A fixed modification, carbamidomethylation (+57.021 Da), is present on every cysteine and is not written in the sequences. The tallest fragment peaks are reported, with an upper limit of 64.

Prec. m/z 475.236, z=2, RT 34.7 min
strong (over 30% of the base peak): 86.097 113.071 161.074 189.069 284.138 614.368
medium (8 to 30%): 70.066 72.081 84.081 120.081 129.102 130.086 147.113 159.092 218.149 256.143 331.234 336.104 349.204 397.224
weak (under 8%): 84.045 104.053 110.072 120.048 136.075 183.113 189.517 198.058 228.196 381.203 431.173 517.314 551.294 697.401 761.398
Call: GMM[Oxidation]PWIAK
Certainty: 0.99
Next best: -
Modifications: oxidation on M3
Elemental formula: C43H68N10O10S2
Share of listed intensity explained: 73%
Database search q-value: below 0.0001
Taxon: Caulobacter vibrioides
Peak identities:
147.11	y1
218.15	y2
331.23	y3
517.31	y4
614.37	y5
761.40	y6
381.20	y6 2+
189.07	b2
336.10	b3
129.10	y1-H2O
130.09	y1-NH3
697.40	y6-CH4SO
349.20	y6-CH4SO 2+
161.07	a2
256.14	int PW-CO
284.14	int PW
397.22	int PWI
431.17	int M[Oxidation]PW
70.07	immonium P
84.08	immonium K-NH3
86.10	immonium L/I
104.05	immonium M
159.09	immonium W

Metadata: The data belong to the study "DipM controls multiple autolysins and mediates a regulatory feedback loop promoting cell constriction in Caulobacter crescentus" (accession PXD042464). Sample species: Caulobacter vibrioides. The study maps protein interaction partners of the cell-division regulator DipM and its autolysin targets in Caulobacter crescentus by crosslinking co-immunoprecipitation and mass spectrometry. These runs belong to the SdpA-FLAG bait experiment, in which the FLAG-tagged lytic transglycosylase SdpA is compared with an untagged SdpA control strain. The sample: strain: NA1000 derivative; material: cells; extract: anti-FLAG co-immunoprecipitation after formaldehyde crosslinking. The proteins had been digested by trypsin. The mass spectrometer used was Q Exactive Plus, with HCD as the fragmentation method.